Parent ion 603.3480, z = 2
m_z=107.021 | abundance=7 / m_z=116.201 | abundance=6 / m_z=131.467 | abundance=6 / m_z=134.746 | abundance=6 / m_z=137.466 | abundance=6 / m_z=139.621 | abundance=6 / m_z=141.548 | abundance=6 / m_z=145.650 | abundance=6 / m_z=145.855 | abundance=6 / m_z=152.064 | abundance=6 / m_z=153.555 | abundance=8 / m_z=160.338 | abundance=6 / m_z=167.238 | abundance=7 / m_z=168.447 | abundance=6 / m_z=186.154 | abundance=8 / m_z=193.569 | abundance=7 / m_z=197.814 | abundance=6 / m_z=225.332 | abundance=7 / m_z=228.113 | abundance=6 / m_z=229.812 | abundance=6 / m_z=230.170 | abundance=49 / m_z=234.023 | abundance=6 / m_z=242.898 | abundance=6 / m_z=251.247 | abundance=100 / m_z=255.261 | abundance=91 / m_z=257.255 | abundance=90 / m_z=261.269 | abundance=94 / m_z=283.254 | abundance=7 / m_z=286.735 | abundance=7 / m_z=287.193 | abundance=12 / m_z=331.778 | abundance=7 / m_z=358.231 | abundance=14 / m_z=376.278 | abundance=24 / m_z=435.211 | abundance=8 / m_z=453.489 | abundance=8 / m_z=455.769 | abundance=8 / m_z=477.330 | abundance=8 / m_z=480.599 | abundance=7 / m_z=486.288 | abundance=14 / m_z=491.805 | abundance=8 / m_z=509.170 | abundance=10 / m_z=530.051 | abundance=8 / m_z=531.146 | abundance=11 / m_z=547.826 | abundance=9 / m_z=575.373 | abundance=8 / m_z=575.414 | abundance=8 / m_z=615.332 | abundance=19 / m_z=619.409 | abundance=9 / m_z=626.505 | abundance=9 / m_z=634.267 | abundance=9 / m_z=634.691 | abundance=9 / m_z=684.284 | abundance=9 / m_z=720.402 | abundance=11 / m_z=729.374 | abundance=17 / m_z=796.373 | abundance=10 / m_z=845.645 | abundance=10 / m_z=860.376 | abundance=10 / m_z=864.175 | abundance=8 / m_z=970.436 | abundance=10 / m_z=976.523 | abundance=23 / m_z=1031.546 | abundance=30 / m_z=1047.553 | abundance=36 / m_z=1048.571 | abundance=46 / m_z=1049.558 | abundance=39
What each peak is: 376.278: y1, 477.330: y2, 287.193: b1, 358.231: b2, 486.288: b3, 615.332: b4, 729.374: b5, 230.170: intact tag
Proposed peptide: [TMT6plex]-GAQENTK[TMT6plex], good
Modified residues: a TMT 6/10/11-plex tag on the N-terminus and a TMT 6/10/11-plex tag on K7
Monoisotopic mass: 1204.6817 Da
Bonds covered: 6 of 6
From protein: Leucine zipper and CTNNBIP1 domain-containing protein (MGAL_10B019113, A0A8B6BQY0)
Position in protein: 5-11
Species: Mytilus galloprovincialis
Neutral mass: 1204.681 Da
Order not shown by the fragments: none

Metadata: The sample originates from Mytilus galloprovincialis. Sample conditions: run type: fraction series; material: gills; mixed conditions: control, solvent control (acetone) and TDCPP 10 µg/L at 7 and 28 days; extract: high pH reversed-phase peptide fraction; fraction: fraction 2. Proteins were subjected to digestion with trypsin. The mass spectrometer was LTQ Orbitrap Elite.